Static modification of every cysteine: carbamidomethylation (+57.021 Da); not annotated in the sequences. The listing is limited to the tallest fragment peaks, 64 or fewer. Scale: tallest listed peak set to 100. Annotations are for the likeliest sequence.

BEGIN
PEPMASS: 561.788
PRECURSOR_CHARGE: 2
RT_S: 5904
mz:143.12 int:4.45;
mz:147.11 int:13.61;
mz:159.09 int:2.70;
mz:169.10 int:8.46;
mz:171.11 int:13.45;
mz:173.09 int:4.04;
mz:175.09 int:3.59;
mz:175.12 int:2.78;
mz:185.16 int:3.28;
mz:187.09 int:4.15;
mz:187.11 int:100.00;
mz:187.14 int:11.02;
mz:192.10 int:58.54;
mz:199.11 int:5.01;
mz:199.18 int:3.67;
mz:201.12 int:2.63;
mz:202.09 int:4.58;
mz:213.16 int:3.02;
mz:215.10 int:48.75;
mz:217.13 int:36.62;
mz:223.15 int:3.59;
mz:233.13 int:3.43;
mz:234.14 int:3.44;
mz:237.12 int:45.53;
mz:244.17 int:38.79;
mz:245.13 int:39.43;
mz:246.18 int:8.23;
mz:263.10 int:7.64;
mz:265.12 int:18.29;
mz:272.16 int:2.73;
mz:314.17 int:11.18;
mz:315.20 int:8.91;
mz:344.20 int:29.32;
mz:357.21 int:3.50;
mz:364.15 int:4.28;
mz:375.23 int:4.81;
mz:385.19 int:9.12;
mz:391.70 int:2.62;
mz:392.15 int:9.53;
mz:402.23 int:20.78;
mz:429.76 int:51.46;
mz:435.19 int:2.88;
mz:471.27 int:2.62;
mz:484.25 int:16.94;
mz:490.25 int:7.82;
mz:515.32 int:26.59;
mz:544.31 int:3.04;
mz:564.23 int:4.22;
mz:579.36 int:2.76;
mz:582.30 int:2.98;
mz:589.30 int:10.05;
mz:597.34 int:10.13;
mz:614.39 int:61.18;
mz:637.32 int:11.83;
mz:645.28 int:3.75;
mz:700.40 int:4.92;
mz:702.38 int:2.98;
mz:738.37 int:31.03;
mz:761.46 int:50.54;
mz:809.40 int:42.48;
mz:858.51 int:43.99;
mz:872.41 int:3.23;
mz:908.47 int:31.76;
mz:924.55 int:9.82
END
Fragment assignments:
  147.11 y1
  246.18 y2
  375.23 y3
  490.25 y4
  637.32 y5
  738.37 y6
  809.40 y7
  908.47 y8
  215.10 b2
  314.17 b3
  357.21 y3-H2O
  187.11 a2
  272.16 internal VAT
  364.15 internal TFD
  392.15 internal FDE
  435.19 internal ATFD
Peptide: DVVATFDEVK
Conf.: 0.99
Mods: none
Elemental formula: C50H79N11O18
Monoisotopic mass: 1121.5605 Da
Matched intensity: 32%
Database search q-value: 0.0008
Protein: Adventurous gliding motility protein S (aglS, Q6MPL2)
Residues: 91-100
Species: Bdellovibrio bacteriovorus
Precursor neutral mass: 1121.561 Da
Probably mixed in: YTPFVISAPK, 2+, precursor 561.81. Ions: y2 244.17, b2 265.12, y3 315.20, y4 402.23, y5 515.32, y6 614.39, y7 761.46, y8 858.51

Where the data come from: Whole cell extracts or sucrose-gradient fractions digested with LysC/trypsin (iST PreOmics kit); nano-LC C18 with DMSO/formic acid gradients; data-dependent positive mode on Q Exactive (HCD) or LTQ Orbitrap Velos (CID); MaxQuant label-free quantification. Sample conditions: organism: Bdellovibrio bacteriovorus; material: cells; extract: whole cell extract; method: Q Exactive, HCD, 120 min gradient. Peptides were produced with trypsin as the protease. Peptides were fragmented with HCD.